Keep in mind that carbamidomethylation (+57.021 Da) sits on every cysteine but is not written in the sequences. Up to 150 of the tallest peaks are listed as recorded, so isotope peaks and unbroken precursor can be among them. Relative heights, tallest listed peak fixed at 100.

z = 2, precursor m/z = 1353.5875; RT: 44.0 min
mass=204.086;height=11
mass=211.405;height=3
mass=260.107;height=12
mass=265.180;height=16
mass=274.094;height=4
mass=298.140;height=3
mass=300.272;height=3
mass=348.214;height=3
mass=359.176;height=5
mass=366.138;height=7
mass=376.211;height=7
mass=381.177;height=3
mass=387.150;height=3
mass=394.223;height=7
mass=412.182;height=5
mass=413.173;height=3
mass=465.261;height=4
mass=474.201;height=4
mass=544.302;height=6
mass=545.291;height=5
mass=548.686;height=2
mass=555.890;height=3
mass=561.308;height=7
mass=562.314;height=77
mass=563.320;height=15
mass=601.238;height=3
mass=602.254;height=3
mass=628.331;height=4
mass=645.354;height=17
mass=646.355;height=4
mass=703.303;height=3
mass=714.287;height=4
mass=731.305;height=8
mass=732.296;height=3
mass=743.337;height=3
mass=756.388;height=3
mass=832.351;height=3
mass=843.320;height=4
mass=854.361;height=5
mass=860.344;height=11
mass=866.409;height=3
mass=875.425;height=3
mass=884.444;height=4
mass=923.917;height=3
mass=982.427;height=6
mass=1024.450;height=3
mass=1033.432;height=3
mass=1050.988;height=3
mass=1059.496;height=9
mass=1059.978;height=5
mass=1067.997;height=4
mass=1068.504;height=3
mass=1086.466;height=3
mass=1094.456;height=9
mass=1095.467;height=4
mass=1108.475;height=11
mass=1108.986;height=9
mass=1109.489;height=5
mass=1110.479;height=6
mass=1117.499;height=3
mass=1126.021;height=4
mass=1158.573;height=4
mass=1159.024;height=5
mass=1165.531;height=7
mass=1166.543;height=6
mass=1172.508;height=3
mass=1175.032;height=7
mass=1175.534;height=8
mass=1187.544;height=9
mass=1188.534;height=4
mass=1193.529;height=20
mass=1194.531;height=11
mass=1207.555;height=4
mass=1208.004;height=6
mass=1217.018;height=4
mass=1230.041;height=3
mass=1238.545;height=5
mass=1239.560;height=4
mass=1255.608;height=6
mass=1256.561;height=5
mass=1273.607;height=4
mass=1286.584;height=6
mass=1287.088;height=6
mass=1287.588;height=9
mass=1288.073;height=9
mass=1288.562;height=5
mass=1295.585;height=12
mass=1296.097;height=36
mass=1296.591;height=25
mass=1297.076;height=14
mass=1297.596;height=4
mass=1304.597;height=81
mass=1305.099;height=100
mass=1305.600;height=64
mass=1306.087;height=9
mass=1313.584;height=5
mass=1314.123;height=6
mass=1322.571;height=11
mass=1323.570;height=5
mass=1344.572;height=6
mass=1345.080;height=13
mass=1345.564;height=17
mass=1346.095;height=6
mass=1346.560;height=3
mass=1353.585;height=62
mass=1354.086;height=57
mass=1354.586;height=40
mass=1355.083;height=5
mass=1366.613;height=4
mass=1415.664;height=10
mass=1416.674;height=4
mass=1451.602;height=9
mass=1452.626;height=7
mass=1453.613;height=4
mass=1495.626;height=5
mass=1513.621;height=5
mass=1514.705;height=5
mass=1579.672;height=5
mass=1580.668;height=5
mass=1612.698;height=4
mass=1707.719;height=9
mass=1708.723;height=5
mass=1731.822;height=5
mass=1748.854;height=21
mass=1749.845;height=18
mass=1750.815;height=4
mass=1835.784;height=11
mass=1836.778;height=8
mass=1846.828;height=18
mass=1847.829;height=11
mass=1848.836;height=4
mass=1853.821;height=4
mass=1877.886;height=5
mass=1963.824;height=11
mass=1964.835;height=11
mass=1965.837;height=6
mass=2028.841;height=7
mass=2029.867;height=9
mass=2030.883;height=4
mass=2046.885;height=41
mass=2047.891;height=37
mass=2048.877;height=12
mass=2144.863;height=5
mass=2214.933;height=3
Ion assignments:
m/z 265.180: y2+
m/z 394.223: y3+
m/z 465.261: y4+
m/z 562.314: y5+
m/z 743.337: y6+
m/z 1612.698: y13+
m/z 1846.828: y15+
m/z 923.917: y15++
m/z 1288.073: y21++
m/z 260.107: b2+
m/z 359.176: b3+
m/z 474.201: b4+
m/z 602.254: b5+
m/z 731.305: b6+
m/z 860.344: b7+
m/z 1094.456: b9+
m/z 1193.529: b10+
m/z 1322.571: b11+
m/z 1451.602: b12+
m/z 1579.672: b13+
m/z 1707.719: b14+
m/z 854.361: b14++
m/z 1835.784: b15+
m/z 1963.824: b16+
m/z 982.427: b16++
m/z 2144.863: b17+
m/z 376.211: y3-H2O+
m/z 544.302: y5-H2O+
m/z 545.291: y5-NH3+
m/z 645.354: y6-H3PO4+
m/z 1110.479: y9-NH3+
m/z 1238.545: y10-NH3+
m/z 1366.613: y11-H2O+
m/z 1415.664: y12-H3PO4+
m/z 1495.626: y12-H2O+
m/z 1748.854: y15-H3PO4+
m/z 1877.886: y16-H3PO4+
m/z 1067.997: y18-H3PO4++
m/z 1108.475: y18-NH3++
m/z 1175.032: y20-H3PO4++
m/z 714.287: b6-NH3+
m/z 843.320: b7-NH3+
m/z 2046.885: b17-H3PO4+
m/z 1172.508: b20-H3PO4++
m/z 832.351: a7+
m/z 1165.531: a10+
m/z 1304.597: precursor-H3PO4++
m/z 1344.572: precursor-H2O++
m/z 1345.080: precursor-NH3++
m/z 1353.585: precursor++
m/z 298.140: int PAE
m/z 387.150: int QEE
m/z 412.182: int PAEN
m/z 563.320: y5+ M+1
m/z 646.355: y6-H3PO4+ M+1
m/z 1068.504: y18-H3PO4++ M+1
m/z 1095.467: b9+ M+1
m/z 1108.986: y18-NH3++ M+1
m/z 1109.489: y18-NH3++ M+2
m/z 1166.543: a10+ M+1
m/z 1175.534: y20-H3PO4++ M+1
m/z 1194.531: b10+ M+1
m/z 1305.099: precursor-H3PO4++ M+1
m/z 1305.600: precursor-H3PO4++ M+2
m/z 1323.570: b11+ M+1
m/z 1354.086: precursor++ M+1
m/z 1354.586: precursor++ M+2
m/z 1355.083: precursor++ M+3
m/z 1416.674: y12-H3PO4+ M+1
m/z 1580.668: b13+ M+1
m/z 1708.723: b14+ M+1
m/z 1749.845: y15-H3PO4+ M+1
m/z 1836.778: b15+ M+1
m/z 1847.829: y15+ M+1
m/z 1848.836: y15+ M+2
m/z 1964.835: b16+ M+1
m/z 1965.837: b16+ M+2
m/z 2047.891: b17-H3PO4+ M+1
m/z 2048.877: b17-H3PO4+ M+2
Proposed sequence: MQVDQEEPHVEEQQQQT[Phospho]PAENK[Label:2H(4)], probability 99%
Elemental formula: C107H165[2H]4N32O46PS
Calculated mass: 2705.1578 Da
Matched intensity: 74%
Organism: Homo sapiens
Neutral mass: 2705.160 Da
Residues whose order the peaks leave open: P8-H9, N21-K22

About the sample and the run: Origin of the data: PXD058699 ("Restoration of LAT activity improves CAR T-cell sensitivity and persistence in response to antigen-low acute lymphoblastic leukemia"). This sample is of Homo sapiens origin. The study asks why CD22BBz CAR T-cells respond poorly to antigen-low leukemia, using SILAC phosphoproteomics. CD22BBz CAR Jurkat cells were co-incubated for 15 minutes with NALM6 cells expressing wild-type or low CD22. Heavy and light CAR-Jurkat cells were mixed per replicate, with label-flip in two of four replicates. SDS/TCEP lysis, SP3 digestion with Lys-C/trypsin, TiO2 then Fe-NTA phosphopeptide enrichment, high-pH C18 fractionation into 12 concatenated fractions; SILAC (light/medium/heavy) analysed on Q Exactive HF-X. Proteins were digested with trypsin. How were the spectra acquired? On Q Exactive HF-X, using HCD.